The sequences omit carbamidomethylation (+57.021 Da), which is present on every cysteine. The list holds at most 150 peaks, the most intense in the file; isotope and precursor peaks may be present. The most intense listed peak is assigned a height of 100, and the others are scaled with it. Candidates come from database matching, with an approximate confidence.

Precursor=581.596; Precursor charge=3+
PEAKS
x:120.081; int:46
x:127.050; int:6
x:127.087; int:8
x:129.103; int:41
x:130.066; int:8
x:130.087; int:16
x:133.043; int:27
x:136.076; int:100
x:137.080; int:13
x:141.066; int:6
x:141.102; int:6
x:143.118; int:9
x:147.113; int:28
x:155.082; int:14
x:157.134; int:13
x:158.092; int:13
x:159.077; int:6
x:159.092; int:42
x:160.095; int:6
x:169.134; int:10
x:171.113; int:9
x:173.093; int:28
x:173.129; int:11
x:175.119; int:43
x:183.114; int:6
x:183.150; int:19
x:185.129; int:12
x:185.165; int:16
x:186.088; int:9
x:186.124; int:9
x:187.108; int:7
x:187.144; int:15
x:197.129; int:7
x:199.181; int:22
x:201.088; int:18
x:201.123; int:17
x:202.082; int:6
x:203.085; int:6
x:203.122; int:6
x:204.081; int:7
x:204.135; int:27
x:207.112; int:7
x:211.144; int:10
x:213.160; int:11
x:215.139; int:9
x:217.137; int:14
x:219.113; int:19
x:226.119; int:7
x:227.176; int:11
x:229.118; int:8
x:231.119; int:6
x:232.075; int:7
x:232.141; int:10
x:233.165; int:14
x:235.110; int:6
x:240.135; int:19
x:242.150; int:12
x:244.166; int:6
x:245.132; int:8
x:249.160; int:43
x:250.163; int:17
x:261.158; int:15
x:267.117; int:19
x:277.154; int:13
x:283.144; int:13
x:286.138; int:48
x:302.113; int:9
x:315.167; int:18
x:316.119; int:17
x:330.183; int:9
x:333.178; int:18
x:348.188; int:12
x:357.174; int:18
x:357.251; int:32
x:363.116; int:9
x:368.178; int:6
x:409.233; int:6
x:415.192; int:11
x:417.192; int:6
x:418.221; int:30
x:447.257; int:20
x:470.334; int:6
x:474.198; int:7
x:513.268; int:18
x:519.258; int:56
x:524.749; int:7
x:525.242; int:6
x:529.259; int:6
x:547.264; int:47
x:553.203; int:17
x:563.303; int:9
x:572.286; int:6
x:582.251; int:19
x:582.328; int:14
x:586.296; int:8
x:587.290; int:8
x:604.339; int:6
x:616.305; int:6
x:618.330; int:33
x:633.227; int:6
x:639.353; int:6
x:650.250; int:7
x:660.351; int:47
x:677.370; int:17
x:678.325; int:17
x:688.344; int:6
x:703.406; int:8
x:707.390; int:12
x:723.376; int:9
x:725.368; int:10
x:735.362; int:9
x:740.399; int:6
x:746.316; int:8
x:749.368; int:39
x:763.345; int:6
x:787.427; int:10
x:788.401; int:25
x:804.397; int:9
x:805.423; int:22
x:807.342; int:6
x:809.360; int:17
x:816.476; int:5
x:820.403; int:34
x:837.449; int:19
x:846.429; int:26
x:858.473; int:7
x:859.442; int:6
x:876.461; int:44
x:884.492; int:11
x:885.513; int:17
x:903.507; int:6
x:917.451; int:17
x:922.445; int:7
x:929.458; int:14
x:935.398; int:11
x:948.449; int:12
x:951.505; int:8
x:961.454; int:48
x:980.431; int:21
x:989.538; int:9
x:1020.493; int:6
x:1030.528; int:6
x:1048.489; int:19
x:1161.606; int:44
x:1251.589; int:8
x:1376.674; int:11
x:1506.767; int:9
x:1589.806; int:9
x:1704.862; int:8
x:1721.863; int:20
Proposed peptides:
* YMNSGPICAMVWEGK | 0.99
Mods: only the fixed ones
Monoisotopic mass: 1741.7626 Da
Share of listed intensity explained: 27%
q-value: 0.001
Organism: Sordaria macrospora
Order not fixed by the main ion series: Y1-G5
Fragment ions: {"136.076": "Y immonium", "519.258": "y(4)", "547.264": "y(9)(2+)", "159.092": "W immonium", "129.103": "y(1)-H2O", "749.368": "y(6)", "820.403": "y(7)", "618.330": "y(5)", "147.113": "y(1)", "133.043": "C(cam) immonium", "204.135": "y(2)", "980.431": "y(8)", "267.117": "a(2)", "333.178": "y(3)", "315.167": "y(3)-H2O", "553.203": "b(5)", "130.087": "y(1)-NH3", "137.080": "Y immonium+i", "363.116": "internal CAM", "186.124": "y(2)-H2O", "746.316": "b(7)-NH3", "187.108": "y(2)-NH3", "763.345": "b(7)", "160.095": "W immonium+i"}

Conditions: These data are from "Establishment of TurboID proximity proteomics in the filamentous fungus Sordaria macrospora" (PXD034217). Taxonomy: Sordaria macrospora. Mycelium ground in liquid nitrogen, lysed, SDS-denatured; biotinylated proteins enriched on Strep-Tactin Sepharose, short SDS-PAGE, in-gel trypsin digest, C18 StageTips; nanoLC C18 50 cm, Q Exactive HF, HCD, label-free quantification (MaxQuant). Protease for the digest: trypsin. Instrument of acquisition: Q Exactive HF. Where isotope peaks gave a fragment's charge, it was converted to its singly charged m/z.